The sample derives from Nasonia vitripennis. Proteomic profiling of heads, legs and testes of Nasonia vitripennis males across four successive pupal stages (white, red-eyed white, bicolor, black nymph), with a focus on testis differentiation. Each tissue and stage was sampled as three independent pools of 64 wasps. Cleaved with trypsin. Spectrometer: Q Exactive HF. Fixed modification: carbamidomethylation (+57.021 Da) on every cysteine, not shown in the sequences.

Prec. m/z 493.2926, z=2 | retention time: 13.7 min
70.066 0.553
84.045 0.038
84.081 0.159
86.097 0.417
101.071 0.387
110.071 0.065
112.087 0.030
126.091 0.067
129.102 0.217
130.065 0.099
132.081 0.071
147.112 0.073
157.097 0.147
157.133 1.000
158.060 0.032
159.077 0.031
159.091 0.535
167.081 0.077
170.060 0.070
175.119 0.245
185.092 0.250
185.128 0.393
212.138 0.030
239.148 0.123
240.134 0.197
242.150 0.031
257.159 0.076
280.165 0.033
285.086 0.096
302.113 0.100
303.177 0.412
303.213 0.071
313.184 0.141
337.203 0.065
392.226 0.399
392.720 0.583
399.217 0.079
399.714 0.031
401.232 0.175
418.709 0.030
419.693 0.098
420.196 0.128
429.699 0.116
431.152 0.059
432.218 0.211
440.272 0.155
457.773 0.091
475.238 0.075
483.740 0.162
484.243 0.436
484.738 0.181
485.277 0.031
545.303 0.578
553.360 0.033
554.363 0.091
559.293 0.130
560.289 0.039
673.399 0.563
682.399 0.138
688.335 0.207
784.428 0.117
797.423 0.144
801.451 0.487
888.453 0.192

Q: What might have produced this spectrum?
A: AIQKLEQR
Confidence: very strong, 99%

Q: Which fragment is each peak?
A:
157.133: a2
392.720: y6-NH3^2+
545.303: y4
673.399: y5
801.451: y6
86.097: immonium L/I
303.177: y2
392.226: y6-H2O^2+
185.128: b2
101.071: immonium Q
175.119: y1
432.218: y3
401.232: y6^2+
84.081: immonium K-NH3
313.184: b3
784.428: y6-NH3
457.773: y7^2+
554.363: b5
257.159: internal QK
337.203: y5^2+
84.045: immonium E-H2O
242.150: internal IQ
112.087: immonium R-NH3
212.138: b4-H2O^2+
Likely also present: WDEIHRK/2 at m/z 492.26, with y1 147.112, b2 302.113, y2 303.213, b3 431.152, y3 440.272, y4 553.360, y5 682.399, y6 797.423